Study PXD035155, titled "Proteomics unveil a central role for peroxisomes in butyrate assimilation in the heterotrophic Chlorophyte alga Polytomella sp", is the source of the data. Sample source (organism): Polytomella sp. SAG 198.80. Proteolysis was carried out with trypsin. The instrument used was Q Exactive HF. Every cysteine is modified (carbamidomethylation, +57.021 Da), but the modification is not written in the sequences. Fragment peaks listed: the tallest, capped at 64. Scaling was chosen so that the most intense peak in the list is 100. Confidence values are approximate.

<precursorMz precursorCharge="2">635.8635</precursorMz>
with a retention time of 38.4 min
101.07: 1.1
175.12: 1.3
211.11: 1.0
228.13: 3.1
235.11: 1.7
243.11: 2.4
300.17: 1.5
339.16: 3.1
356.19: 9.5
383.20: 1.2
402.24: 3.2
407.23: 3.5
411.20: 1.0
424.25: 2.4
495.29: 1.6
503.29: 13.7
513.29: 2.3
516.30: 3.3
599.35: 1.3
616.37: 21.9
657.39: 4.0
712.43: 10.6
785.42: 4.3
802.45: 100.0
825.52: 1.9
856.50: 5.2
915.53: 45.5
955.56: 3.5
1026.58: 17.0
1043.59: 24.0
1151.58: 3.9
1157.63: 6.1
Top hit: LNQIWLTINR (0.99)
Modifications: none; Precursor mass error: -5.4 ppm; Explained intensity: 80%; Bond coverage: 8 of 9; Protein: cytochrome-c oxidase (PPAR00522_LOCUS13761, A0A7S0V2N7); Precursor neutral mass: 1269.712 Da; Stretches of unproven order: I8-N9
Ion assignments:
175.12,y1+ +R
402.24,y3+ +IN
503.29,y4+ +T
616.37,y5+ +L
802.45,y6+ +W
915.53,y7+ +I
1043.59,y8+ +Q
1157.63,y9+ +N
228.13,b2+ +LN
356.19,b3+ +Q
599.35,y5-NH3+
785.42,y6-NH3+
513.29,y8-H2O++
211.11,b2-NH3+
339.16,b3-NH3+
243.11,int(NQ)
300.17,int(IW)
101.07,Imm-Q